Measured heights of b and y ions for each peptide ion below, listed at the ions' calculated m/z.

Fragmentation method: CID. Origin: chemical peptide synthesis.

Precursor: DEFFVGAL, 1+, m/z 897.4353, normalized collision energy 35
'359.229','2' [y4]
'392.145','5' [b3]
'506.297','3' [y5]
'539.214','12' [b4]
'638.282','38' [b5]
'653.366','10' [y6]
'695.304','12' [b6]
'766.341','100' [b7]

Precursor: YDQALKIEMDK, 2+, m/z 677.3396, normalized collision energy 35
'262.140','12' [y2]
'279.098','10' [b2]
'393.180','29' [y3]
'407.156','17' [b3]
'474.265','2' [y8 2+]
'478.193','20' [b4]
'522.223','32' [y4]
'538.294','100' [y9 2+]
'546.773','6' [b9 2+]
'591.277','20' [b5]
'595.808','44' [y10 2+]
'604.287','2' [b10 2+]
'635.307','57' [y5]
'719.372','5' [b6]
'763.402','71' [y6]
'832.456','22' [b7]
'876.486','60' [y7]
'947.523','55' [y8]
'961.499','26' [b8]
'1075.582','12' [y9]
'1092.539','13' [b9]
'1190.609','5' [y10]
'1207.566','33' [b10]

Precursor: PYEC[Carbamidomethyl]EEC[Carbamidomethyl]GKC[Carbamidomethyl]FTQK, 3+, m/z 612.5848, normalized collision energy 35
'261.123','10' [b2]
'262.147','2' [y4 2+]
'376.219','2' [y3]
'390.166','6' [b3]
'434.721','2' [y7 2+]
'514.736','8' [y8 2+]
'523.287','3' [y4]
'550.197','3' [b4]
'579.258','6' [y9 2+]
'643.779','3' [y10 2+]
'657.233','2' [b10 2+]
'679.239','5' [b5]
'683.318','9' [y5]
'723.794','33' [y11 2+]
'730.768','1' [b11 2+]
'781.291','2' [b12 2+]
'788.315','100' [y12 2+]
'808.282','6' [b6]
'811.413','1' [y6]
'845.321','4' [b13 2+]
'868.435','4' [y7]
'869.847','75' [y13 2+]
'968.312','2' [b7]
'1025.334','1' [b8]
'1028.465','2' [y8]